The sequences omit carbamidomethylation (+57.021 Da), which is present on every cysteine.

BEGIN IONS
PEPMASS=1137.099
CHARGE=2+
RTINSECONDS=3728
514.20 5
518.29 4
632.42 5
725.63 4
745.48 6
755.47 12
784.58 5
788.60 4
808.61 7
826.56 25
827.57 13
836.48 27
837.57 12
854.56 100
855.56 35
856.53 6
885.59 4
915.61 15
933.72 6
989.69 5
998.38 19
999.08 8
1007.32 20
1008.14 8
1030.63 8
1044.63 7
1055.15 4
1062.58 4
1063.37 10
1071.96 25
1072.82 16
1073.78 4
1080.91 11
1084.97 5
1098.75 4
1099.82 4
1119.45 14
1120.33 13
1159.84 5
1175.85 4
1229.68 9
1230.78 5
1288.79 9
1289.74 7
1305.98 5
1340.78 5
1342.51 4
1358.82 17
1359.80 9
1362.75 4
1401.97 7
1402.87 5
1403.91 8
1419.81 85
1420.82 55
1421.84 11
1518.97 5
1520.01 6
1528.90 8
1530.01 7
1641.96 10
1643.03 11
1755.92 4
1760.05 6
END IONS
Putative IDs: {"ELRDQLVPFMEGLLNKEEI": "99%"}
Calculated mass: 2272.1773 Da | Intensity explained: 63% | Cleavages seen: 9 of 18 | Neutral mass: 2272.183 Da | Residues the ladder does not order: E1-D4, Q5-L6, P8-F9, G12-L13, K16-I19
Assignments:
  518.29 y4
  632.42 y5
  745.48 y6
  915.61 y8
  1044.63 y9
  1419.81 y12
  1518.97 y13
  1760.05 y15
  755.47 b6
  854.56 b7
  1098.75 b9
  1229.68 b10
  1358.82 b11
  1528.90 b13
  1641.96 b14
  1755.92 b15
  836.48 b7-H2O
  1340.78 b11-H2O
  826.56 a7
  1007.32 b17^2 or y17-H2O^2
  855.56 b7 13C
  1230.78 b10 13C
  1359.80 b11 13C
  1420.82 y12 13C
  1520.01 y13 13C
  1530.01 b13 13C
  1643.03 b14 13C

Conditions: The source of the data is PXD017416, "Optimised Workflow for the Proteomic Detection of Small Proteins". Sample organism: Bacillus subtilis subsp. subtilis str. 168. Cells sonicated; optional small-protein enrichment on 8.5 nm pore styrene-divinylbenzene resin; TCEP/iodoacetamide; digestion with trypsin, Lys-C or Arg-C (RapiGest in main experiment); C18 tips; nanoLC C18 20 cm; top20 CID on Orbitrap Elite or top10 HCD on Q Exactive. Sample details: strain: 168 trp+; material: cells (intracellular proteins); extract: Lys-C digest; method: LTQ Orbitrap Elite, CID. Peptides were produced with trypsin as the protease. Ions fragmented via CID. MS2 resolution: low (0.5 m/z tolerance).